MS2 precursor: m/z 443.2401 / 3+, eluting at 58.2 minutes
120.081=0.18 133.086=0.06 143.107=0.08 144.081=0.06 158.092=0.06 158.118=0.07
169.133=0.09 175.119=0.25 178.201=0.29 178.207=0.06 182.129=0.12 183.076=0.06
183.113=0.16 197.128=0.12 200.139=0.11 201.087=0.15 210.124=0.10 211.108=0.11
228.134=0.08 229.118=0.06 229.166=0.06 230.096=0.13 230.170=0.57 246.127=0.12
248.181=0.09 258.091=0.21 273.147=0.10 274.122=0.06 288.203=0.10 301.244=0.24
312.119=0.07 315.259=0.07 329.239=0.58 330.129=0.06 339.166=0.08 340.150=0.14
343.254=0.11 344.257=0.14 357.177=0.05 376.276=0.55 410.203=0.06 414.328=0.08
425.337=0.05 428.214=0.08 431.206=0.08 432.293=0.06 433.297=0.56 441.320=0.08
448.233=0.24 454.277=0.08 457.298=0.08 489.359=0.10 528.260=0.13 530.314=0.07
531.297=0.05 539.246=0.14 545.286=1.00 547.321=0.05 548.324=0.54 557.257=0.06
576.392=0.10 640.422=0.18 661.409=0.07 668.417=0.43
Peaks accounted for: y1 +R = 175.119, y2 +L = 288.203, y3 +C[Carbamidomethyl] = 448.233, y4 +P = 545.286, y4++ = 273.147, b2 +QV = 228.134, b3 +E = 357.177, b4 +A = 428.214, b5 +E = 557.257, y1-NH3 = 158.092, y3-NH3 = 431.206, y4-NH3 = 528.260, b2-H2O = 210.124, b2-NH3 = 211.108, b3-H2O = 339.166, b3-NH3 = 340.150, b4-H2O = 410.203, b5-H2O = 539.246, a2 = 200.139, int(EAE-H2O) = 312.119, int(EAE) = 330.129
Leading candidate: QVEAELLPC[Carbamidomethyl]LR (0.99)
Chemical formula: C57H98N16O18S; Precursor error: +1.4 ppm; Matched intensity: 30%; Bond coverage: 8 of 10; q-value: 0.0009; Precursor neutral mass: 1326.698 Da

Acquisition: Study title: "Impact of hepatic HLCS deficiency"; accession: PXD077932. The biological material was derived from Mus musculus. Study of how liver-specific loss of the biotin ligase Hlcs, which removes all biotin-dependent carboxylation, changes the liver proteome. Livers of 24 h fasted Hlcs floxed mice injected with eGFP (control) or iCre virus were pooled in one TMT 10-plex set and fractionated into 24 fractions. Sample conditions: run type: fraction series; material: liver; genotype: Hlcs floxed; time: 24 h fasted; tmt mix: eGFP-injected control and iCre-injected Hlcs liver knockout; fraction: 10. The proteins were cleaved with trypsin. How were the spectra acquired? On Orbitrap Fusion Lumos, using HCD.